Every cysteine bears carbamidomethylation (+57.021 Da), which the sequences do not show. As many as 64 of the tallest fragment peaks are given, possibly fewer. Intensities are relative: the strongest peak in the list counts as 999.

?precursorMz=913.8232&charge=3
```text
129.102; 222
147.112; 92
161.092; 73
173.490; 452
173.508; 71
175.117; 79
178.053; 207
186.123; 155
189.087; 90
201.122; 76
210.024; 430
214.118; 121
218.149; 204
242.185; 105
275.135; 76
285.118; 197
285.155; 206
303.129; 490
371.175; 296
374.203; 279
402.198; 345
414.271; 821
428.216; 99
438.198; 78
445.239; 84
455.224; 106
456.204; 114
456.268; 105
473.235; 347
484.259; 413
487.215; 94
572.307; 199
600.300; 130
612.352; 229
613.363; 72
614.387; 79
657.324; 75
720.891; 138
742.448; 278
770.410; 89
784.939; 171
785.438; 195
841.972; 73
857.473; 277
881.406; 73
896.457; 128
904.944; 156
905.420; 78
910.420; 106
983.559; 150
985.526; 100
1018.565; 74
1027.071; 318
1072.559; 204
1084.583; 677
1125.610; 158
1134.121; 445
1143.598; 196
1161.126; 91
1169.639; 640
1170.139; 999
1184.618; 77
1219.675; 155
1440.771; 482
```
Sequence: STNVAVDSGGGLLKPTVASQN(deam)QSLPVAK - 0.98
Modified residues: deamidation on N21; Chemical formula: C117H199N33O42; Calculated mass: 2738.4450 Da; Matched intensity: 75%; Cleavages seen: 18 of 27; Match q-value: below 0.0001; Source protein: Isoform 2 of Phosphatidylinositol-binding clathrin assembly protein (Picalm, Q7M6Y3-2); Location: 447-474; Protein's organism: Mus musculus; Order not fixed by the main ion series: S1-T2, G9-L13, P15-V17, S23-L24, P25-V26
Peak assignments:
```text
129.102; 222 y_1-H2O
147.112; 92 y_1
161.092; 73 a_2
173.490; 452 ?
173.508; 71 ?
175.117; 79 ?
178.053; 207 ?
186.123; 155 internal NV-CO
189.087; 90 b_2
201.122; 76 y_2-NH3
210.024; 430 ?
214.118; 121 internal NV
218.149; 204 y_2
242.185; 105 internal LK
275.135; 76 a_3
285.118; 197 b_3-H2O
285.155; 206 internal NVA
303.129; 490 b_3
371.175; 296 ?
374.203; 279 a_4
402.198; 345 b_4
414.271; 821 y_4
428.216; 99 ?
438.198; 78 ?
445.239; 84 a_5
455.224; 106 b_5-H2O
456.204; 114 b_5-NH3
456.268; 105 ?
473.235; 347 b_5
484.259; 413 y_9-H2O^2
487.215; 94 ?
572.307; 199 b_6
600.300; 130 ?
612.352; 229 ?
613.363; 72 ?
614.387; 79 y_6
657.324; 75 ?
720.891; 138 y_14^2
742.448; 278 y_7
770.410; 89 ?
784.939; 171 y_15^2
785.438; 195 y_15^2+i
841.972; 73 ?
857.473; 277 y_8
881.406; 73 ?
896.457; 128 ?
904.944; 156 ?
905.420; 78 ?
910.420; 106 ?
983.559; 150 y_20^2
985.526; 100 y_9
1018.565; 74 y_21-NH3^2
1027.071; 318 y_21^2
1072.559; 204 y_10
1084.583; 677 y_22^2
1125.610; 158 ?
1134.121; 445 y_23^2
1143.598; 196 y_11
1161.126; 91 y_24-NH3^2
1169.639; 640 y_24^2
1170.139; 999 y_24^2+i
1184.618; 77 ?
1219.675; 155 ?
1440.771; 482 y_14
```

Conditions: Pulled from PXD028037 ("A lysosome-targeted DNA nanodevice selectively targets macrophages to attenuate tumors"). The sample derives from Mus musculus. Digestion: trypsin. Instrument and fragmentation method: Orbitrap Fusion Lumos, HCD.